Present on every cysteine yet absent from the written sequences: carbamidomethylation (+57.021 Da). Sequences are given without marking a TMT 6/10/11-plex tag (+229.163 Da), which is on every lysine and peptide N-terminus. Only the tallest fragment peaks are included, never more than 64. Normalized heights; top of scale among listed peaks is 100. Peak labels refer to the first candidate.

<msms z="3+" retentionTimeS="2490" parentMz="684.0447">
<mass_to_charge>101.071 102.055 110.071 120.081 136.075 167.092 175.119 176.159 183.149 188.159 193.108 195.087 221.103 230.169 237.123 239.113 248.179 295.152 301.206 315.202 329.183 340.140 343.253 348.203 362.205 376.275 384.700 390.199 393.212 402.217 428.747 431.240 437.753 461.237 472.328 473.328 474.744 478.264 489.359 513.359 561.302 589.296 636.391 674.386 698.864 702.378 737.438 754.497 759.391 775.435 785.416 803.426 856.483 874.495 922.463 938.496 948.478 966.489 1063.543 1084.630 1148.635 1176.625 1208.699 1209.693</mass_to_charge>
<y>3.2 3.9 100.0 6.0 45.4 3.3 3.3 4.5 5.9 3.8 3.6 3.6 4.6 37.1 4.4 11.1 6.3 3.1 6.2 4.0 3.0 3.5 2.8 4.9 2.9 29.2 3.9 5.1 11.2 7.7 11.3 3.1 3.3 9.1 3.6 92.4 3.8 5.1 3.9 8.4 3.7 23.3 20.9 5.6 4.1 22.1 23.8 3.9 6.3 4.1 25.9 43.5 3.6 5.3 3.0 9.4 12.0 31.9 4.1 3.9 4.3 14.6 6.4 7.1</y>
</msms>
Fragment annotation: 101.07 [immonium Q] | 110.07 [immonium H] | 136.08 [immonium Y] | 221.10 [int(HT-H2O)] | 230.17 [whole tag] | 239.11 [int(HT)] | 301.21 [b1] | 348.20 [int(PLH)] | 376.28 [y1] | 428.75 [y5-H2O(2+)] | 437.75 [y5(2+)] | 461.24 [b2] | 473.33 [y2] | 561.30 [a3] | 589.30 [b3] | 636.39 [y3] | 674.39 [a4] | 698.86 [b10-H2O(2+)] | 702.38 [b4] | 737.44 [y4] | 775.44 [a5] | 785.42 [b5-H2O] | 803.43 [b5] | 856.48 [y5-H2O] | 874.50 [y5] | 938.50 [a6] | 948.48 [b6-H2O] | 966.49 [b6] | 1063.54 [b7] | 1084.63 [y7] | 1148.64 [a8] | 1176.63 [b8]
Best match: ACQLTYPLHTYPK
Confidence in the match: 99%
Lower-ranked matches: n/a
Calculated monoisotopic mass: 2049.1123 Da
Precursor error: -0.0 ppm
Taxon: Homo sapiens
Observed mass: 2049.112 Da

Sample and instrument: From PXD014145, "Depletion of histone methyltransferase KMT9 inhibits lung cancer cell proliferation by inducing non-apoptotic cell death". This sample is of Homo sapiens origin. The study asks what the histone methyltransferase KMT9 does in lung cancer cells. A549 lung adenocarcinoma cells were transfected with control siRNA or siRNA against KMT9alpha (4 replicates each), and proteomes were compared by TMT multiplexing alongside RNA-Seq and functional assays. The protein sample was treated with trypsin for digestion. Mass spectrometer: Q Exactive. Fragmentation method: HCD.